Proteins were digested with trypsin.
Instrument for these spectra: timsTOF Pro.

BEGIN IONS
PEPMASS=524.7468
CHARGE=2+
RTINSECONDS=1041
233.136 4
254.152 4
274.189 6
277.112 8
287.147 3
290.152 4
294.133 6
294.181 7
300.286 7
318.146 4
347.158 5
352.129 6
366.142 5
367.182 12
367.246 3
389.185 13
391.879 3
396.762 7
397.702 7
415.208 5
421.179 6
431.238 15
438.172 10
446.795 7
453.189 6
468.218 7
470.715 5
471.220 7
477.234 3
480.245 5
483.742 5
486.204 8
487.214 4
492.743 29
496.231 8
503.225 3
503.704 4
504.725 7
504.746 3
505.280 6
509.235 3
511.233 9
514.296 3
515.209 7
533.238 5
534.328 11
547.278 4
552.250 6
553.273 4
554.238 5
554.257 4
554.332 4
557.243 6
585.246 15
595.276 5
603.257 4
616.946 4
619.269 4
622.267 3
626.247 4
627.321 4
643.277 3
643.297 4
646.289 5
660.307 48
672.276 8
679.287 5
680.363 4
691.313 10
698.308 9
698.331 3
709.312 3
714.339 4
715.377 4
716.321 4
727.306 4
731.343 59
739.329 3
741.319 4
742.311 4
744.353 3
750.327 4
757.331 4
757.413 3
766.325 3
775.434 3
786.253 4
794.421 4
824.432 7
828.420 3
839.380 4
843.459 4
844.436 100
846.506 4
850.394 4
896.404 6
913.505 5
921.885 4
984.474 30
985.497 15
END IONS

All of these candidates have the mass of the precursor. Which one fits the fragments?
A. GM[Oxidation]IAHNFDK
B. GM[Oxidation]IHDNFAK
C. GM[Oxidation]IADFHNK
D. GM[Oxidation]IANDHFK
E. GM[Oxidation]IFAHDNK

Answer: D
Matched b and y ions by option: 6 for A, 4 for B, 6 for C, 9 for D and 4 for E.

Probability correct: 99%
Assignments: [(290.152, "a3+"), (294.181, "y2+"), (318.146, "b3+"), (389.185, "b4+"), (431.238, "y3+"), (438.172, "int(ANDH)"), (486.204, "b5-NH3+"), (492.743, "precursor-CH4SO++"), (496.231, "y8++"), (503.225, "b5+"), (554.257, "b6-CH4SO+"), (643.277, "y5-NH3+"), (660.307, "y5+"), (691.313, "b7-CH4SO+"), (731.343, "y6+"), (844.436, "y7+")]